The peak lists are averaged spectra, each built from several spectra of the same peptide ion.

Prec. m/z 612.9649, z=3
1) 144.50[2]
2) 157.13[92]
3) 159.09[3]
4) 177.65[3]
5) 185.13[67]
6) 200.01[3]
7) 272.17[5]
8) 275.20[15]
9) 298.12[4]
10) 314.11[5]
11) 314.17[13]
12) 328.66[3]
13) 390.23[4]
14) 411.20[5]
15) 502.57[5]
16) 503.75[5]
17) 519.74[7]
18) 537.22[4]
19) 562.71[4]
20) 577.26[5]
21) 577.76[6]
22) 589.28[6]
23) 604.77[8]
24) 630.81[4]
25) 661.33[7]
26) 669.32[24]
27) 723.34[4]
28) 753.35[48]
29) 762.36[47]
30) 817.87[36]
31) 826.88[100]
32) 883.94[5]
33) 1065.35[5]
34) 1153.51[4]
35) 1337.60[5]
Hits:
- ALEWLADIW[Oxidation]WDDK[Oxidation]K[Oxidation] (prob. 65%)
- ALEWLADIWW[Oxidation]DDK[Oxidation]K[Oxidation] (prob. 15%)
- ALEW[Oxidation]LADIWWDDK[Oxidation]K[Oxidation] (prob. 10%)
The fragments leave the site open.
Annotated peaks, assuming the first: a2 = 157.13 | immonium W = 159.09 | b2 = 185.13 | b3 = 314.17 | y7++ = 519.74 | y8++ = 577.26 | y8++ isotope = 577.76 | y13+++ = 589.28 | y10++ = 669.32 | y11-H2O++ = 753.35 | y11++ = 762.36 | y12-H2O++ = 817.87 | y12++ = 826.88 | y8 = 1153.51

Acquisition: Fragmentation was done with HCD.